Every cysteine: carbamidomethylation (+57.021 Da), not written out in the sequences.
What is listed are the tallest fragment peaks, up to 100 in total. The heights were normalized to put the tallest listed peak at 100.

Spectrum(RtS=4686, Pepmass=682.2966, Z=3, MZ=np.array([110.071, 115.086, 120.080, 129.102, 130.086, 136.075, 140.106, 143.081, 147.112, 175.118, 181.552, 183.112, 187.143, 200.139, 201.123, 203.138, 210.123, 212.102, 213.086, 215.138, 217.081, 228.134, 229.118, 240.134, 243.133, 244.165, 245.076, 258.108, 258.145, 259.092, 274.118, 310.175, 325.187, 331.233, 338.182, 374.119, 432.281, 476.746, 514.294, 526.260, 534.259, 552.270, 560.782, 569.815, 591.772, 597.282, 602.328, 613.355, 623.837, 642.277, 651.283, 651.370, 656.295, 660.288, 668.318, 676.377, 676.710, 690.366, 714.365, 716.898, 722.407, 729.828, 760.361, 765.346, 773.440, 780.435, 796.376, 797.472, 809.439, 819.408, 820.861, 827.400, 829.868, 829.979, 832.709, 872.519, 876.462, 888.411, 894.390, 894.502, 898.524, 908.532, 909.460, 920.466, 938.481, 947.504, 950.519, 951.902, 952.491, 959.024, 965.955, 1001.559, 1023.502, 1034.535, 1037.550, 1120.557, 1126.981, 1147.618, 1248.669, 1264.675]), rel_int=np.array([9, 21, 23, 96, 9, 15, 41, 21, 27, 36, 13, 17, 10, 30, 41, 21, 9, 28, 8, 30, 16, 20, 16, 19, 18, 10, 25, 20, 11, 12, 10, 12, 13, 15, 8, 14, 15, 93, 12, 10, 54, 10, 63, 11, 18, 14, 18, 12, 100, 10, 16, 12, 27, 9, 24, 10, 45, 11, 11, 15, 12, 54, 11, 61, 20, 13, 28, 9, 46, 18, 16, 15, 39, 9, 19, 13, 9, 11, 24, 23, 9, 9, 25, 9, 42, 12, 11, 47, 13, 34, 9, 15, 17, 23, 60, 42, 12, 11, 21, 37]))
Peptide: AADEEAFEDN(deam)SEEYIRR, 0.99
Modifications: deamidation on N10
Formula: C85H125N23O36
Theoretical neutral mass: 2043.8658 Da
Error: +1.1 ppm
Matched intensity: 26%
Backbone bonds with an ion: 10 of 16
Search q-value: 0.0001
Species: Homo sapiens
Stretches of unproven order: S11-R16
Annotation:
  115.09 a2
  120.08 immonium F
  136.08 immonium Y
  143.08 b2
  175.12 y1
  258.11 b3
  374.12 DEE internal
  476.75 y7²⁺
  534.26 y8²⁺
  591.77 y9²⁺
  656.30 y10²⁺
  729.83 y11²⁺
  765.35 y12²⁺
  820.86 y13-H2O²⁺
  829.87 y13²⁺
  894.39 y14²⁺
  951.90 y15²⁺
  952.49 y7

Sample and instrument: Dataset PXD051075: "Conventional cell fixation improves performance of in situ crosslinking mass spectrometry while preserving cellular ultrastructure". The study's record names Escherichia coli and Homo sapiens. Conditions of this sample: strain: A549; material: cells; treatment: no fixation; dose: 1 mM labeling reagent; time: 30 min labeling; medium: Ham's F-12K with 10% FBS. Cleaved with trypsin. Note that the data were acquired on Orbitrap Eclipse with HCD fragmentation.